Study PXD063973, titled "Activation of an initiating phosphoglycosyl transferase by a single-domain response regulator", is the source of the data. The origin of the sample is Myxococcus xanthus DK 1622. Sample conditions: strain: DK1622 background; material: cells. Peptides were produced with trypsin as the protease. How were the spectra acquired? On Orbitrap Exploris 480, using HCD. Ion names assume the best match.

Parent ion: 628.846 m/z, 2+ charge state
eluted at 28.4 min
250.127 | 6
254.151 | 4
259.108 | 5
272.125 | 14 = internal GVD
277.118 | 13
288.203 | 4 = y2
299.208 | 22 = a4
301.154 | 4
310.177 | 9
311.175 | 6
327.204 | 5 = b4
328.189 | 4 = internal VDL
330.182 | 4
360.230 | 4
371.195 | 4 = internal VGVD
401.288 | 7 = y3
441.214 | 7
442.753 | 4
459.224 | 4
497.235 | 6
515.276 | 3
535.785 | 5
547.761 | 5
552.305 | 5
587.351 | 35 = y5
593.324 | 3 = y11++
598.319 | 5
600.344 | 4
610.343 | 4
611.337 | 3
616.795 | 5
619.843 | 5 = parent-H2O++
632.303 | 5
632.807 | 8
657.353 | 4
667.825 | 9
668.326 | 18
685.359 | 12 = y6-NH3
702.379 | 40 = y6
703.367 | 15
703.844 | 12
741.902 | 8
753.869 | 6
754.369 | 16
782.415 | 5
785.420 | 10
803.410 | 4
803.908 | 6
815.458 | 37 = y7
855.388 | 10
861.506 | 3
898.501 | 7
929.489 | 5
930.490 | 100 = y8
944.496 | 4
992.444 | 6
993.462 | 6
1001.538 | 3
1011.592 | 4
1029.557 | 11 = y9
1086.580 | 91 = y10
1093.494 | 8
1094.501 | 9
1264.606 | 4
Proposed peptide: AVGVDLDGELLR, probability 0.99
Theoretical neutral mass: 1255.6772 Da
Intensity explained: 56%
Cleavages seen: 9 of 11
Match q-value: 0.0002
Taxon: Myxococcus xanthus
Measured neutral mass: 1255.677 Da
Order taken from the database: G8-E9, L11-R12